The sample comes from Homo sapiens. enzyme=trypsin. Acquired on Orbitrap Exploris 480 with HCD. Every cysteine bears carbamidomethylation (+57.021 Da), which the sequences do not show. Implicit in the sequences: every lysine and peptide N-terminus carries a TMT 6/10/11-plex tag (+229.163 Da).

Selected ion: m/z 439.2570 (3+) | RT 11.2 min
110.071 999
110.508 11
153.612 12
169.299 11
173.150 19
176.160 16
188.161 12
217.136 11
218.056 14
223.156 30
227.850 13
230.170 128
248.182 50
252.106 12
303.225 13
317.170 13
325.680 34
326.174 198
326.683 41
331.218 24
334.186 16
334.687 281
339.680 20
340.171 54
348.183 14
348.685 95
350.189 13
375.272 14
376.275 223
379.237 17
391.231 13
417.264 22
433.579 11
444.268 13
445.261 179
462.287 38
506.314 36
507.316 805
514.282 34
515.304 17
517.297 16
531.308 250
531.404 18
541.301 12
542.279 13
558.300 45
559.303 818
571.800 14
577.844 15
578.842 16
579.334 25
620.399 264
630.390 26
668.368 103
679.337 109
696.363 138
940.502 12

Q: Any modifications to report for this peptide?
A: No, none.

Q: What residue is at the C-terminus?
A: Lysine (K)

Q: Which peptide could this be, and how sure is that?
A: TNNHIMK
ID confidence: confident

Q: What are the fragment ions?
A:
110.071	H immonium
559.303	b_3
507.316	y_2
620.399	y_3
531.308	a_3
376.275	y_1
445.261	b_2
696.363	b_4
230.170	cleaved tag
679.337	b_4-NH3
668.368	a_4
348.685	b_4++
340.171	b_4-NH3++
331.218	b_1
417.264	a_2
339.680	b_4-H2O++
379.237	y_4++
303.225	a_1
542.279	b_3-NH3
433.579	parent-NH3+++

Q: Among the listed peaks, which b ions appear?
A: b1, b2, b3 and b4.

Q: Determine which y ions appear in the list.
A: y1, y2, y3 and y4.